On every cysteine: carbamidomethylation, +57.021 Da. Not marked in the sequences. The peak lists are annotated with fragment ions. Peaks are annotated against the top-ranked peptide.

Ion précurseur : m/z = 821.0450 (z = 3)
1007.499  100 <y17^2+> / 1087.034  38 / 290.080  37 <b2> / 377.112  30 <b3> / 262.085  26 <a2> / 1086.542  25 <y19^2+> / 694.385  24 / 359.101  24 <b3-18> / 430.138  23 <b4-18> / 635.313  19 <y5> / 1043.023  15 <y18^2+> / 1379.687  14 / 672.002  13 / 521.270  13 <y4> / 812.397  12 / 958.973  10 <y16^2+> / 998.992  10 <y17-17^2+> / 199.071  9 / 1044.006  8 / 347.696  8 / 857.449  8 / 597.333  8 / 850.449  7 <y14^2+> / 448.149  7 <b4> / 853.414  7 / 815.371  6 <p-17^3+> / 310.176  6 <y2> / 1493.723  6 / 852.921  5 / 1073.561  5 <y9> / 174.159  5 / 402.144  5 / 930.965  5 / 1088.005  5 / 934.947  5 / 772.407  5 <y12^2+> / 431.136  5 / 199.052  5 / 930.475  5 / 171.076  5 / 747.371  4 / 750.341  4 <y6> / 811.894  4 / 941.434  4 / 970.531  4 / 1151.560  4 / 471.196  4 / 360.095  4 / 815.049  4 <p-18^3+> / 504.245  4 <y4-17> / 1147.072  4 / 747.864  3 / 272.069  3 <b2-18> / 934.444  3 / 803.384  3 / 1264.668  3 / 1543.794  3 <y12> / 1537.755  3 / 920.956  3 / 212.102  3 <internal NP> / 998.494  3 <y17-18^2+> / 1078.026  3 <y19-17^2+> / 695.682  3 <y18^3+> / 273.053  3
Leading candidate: CESAPGCGVWQRPLIDNPNYK, probability 99%
Error: -7.4 ppm | Explained intensity: 61% | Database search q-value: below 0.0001

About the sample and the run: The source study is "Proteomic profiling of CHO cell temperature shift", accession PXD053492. The origin of the sample is Cricetulus griseus. Conditions of this sample: strain: CHO-K1 (monoclonal antibody producing); material: cells; medium: SFM-II; treatment: temperature shift to 31 °C. Proteins were subjected to digestion with trypsin. Which instrument and fragmentation? Orbitrap Eclipse and HCD.